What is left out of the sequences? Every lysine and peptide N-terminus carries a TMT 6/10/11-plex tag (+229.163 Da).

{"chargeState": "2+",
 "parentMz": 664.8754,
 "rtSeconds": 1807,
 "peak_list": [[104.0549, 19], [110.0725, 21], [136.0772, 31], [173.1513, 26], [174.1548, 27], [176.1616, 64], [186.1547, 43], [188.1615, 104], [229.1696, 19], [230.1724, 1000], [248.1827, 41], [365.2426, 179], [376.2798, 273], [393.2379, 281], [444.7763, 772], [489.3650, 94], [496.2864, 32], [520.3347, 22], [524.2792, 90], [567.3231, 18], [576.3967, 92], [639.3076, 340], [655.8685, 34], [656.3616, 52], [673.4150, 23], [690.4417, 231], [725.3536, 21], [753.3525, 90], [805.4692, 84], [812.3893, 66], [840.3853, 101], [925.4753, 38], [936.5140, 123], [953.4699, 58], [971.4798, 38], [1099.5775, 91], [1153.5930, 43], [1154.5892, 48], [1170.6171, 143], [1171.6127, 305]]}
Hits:
- YMDNSLK: confident
Formula: C53[13C]8H99N11[15N]2O17S
Explained intensity: 65%
Bonds covered: 6 of 6
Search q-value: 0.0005
Measured neutral mass: 1327.736 Da
Peak annotations: 104.05 -> immonium M | 136.08 -> immonium Y | 230.17 -> cleaved tag | 365.24 -> a1 | 376.28 -> y1 | 393.24 -> b1 | 489.37 -> y2 | 496.29 -> a2 | 524.28 -> b2 | 576.40 -> y3 | 639.31 -> b3 | 655.87 -> prec-H2O++ | 656.36 -> prec-NH3++ | 673.42 -> y4-NH3 | 690.44 -> y4 | 725.35 -> a4 | 753.35 -> b4 | 805.47 -> y5 | 812.39 -> a5 | 840.39 -> b5 | 925.48 -> a6 | 936.51 -> y6 | 953.47 -> b6

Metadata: Digest: trypsin. Fragmentation = HCD.